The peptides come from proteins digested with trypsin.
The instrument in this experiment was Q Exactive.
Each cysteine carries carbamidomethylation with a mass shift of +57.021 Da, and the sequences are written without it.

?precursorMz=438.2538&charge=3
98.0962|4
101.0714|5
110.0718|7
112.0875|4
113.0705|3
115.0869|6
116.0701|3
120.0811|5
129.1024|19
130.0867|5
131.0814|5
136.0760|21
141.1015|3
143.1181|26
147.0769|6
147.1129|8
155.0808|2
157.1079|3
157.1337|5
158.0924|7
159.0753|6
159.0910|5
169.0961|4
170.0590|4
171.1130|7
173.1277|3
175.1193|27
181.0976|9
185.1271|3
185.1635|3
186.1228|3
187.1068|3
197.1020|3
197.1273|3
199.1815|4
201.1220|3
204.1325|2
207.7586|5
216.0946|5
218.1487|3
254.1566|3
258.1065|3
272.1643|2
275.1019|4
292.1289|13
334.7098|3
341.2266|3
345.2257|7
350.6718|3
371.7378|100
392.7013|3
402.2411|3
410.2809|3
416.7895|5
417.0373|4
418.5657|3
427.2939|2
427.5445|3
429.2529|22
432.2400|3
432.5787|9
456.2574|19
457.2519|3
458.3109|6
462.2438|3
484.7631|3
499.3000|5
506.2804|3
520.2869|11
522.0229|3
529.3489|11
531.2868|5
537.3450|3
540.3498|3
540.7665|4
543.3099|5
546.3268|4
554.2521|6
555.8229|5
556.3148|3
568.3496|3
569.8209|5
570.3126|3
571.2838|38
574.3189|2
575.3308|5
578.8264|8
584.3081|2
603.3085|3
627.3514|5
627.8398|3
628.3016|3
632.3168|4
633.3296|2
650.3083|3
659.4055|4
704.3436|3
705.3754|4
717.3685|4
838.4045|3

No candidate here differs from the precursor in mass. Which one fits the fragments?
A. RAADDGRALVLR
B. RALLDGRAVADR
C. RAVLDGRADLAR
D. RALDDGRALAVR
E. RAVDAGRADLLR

RALDDGRALAVR, choice D.

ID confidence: confident
Annotated peaks:
ion	m/z
y7++	371.7378
b5	571.2838
y1	175.1193
internal-AV-CO	143.1181
y8++	429.2529
b4	456.2574
b10++	520.2869
y5	529.3489
precursor-NH3+++	432.5787
y11++	578.8264
internal-AV	171.1130
y1-NH3	158.0924
y3	345.2257
y4	458.3109
b5-NH3	554.2521
b11++	569.8209
y10++	543.3099
internal-AL-CO	157.1337
R-NH3 immonium	112.0875
internal-AL	185.1271
b3	341.2266
b9++	484.7631
y1-H2O	157.1079
y6-NH3++	334.7098
y11-NH3++	570.3126
b6	628.3016